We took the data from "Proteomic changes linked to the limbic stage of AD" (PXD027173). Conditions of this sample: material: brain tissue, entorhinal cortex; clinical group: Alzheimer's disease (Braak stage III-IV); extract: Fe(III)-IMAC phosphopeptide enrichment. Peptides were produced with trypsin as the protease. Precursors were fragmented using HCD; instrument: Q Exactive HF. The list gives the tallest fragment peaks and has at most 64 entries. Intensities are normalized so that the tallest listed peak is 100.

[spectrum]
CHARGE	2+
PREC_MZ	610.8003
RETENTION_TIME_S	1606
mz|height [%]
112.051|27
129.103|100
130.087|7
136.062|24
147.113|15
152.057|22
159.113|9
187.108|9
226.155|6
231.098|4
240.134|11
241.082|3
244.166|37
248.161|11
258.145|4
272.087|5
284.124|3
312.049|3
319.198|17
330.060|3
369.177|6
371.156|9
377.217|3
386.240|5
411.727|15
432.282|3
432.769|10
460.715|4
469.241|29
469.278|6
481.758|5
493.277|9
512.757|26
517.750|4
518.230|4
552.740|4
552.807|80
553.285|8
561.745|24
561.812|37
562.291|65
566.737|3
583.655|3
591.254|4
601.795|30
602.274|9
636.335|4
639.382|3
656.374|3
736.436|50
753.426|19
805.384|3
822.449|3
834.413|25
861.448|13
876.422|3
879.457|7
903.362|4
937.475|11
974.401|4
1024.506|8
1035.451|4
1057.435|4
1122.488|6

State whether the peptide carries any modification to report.
Yes (phosphorylation on T7).

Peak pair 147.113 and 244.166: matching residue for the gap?
It works out to 97.053, which fits proline (P) (residue mass 97.053).

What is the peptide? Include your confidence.
EEKPAVT[Phospho]AAPK
Probability: 0.99
Alternatives: none found

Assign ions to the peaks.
[(147.113, "y1"), (244.166, "y2"), (386.240, "y4"), (834.413, "y8"), (481.758, "y9^2"), (129.103, "y1-18"), (130.087, "y1-17"), (226.155, "y2-18"), (469.278, "y5-98"), (639.382, "y7-98"), (736.436, "y8-98"), (432.769, "y9-98^2"), (241.082, "b2-18"), (636.335, "b6-18"), (879.457, "b9-98"), (231.098, "a2"), (561.812, "precursor-98^2"), (601.795, "precursor-18^2"), (240.134, "AAP internal"), (591.254, "PAVT[Phospho]AA internal")]

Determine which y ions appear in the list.
y1, y2, y4, y8 and y9.

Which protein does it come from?
Alpha-crystallin B chain (CRYAB, P02511), residues 164 to 174.